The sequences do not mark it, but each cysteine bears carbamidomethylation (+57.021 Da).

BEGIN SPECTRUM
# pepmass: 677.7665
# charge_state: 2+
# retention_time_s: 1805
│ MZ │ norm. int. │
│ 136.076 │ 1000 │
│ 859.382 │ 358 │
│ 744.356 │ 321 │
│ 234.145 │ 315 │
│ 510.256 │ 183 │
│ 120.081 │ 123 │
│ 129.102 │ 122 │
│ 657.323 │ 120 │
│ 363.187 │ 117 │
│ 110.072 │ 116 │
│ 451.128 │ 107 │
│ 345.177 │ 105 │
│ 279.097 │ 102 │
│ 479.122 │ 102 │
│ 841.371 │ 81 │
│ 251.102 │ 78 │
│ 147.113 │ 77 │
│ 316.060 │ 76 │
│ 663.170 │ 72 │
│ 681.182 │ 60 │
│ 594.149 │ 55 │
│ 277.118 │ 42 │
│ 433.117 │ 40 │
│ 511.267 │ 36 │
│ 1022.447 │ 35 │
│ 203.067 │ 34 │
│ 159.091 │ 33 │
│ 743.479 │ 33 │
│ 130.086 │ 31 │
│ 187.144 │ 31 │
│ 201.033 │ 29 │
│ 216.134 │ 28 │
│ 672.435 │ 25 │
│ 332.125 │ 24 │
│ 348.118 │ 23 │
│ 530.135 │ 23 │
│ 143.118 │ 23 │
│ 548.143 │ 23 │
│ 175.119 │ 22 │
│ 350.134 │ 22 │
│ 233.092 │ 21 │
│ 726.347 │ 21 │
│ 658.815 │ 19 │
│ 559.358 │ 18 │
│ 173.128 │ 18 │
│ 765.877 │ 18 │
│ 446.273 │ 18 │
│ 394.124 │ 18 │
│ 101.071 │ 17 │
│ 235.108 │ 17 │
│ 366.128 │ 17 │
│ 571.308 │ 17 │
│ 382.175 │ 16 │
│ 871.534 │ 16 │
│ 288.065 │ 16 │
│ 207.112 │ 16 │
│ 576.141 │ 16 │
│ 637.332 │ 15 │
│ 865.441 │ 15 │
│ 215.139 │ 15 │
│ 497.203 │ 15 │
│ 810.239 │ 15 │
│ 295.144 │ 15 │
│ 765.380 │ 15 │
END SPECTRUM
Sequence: CGDYDSFFESK - 99%
Mods: only the fixed ones | Cleavages seen: 8 of 10 | From protein: SH3 domain-binding glutamic acid-rich-like protein 2 (SH3BGRL2, Q9UJC5) | Location: 76-86 | Precursor neutral mass: 1353.518 Da | Residues the ladder does not order: C1-D3
What each peak is: [(120.081, "imm F"), (129.102, "y1-H2O"), (130.086, "y1-NH3"), (136.076, "imm Y"), (147.113, "y1"), (203.067, "int. DS"), (207.112, "int. SF-CO"), (216.134, "y2-H2O"), (234.145, "y2"), (235.108, "int. SF"), (251.102, "int. DY-CO"), (277.118, "int. FE"), (279.097, "int. DY"), (295.144, "int. FF"), (332.125, "int. DSF-H2O"), (345.177, "y3-H2O"), (348.118, "int. YDS-H2O"), (350.134, "int. DSF"), (363.187, "y3"), (366.128, "int. YDS"), (382.175, "int. SFF"), (394.124, "int. DYD"), (497.203, "int. DSFF"), (510.256, "y4"), (657.323, "y5"), (726.347, "y6-H2O"), (744.356, "y6"), (841.371, "y7-H2O"), (859.382, "y7"), (1022.447, "y8")]

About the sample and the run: Derived from Homo sapiens. Fragmentation used: HCD.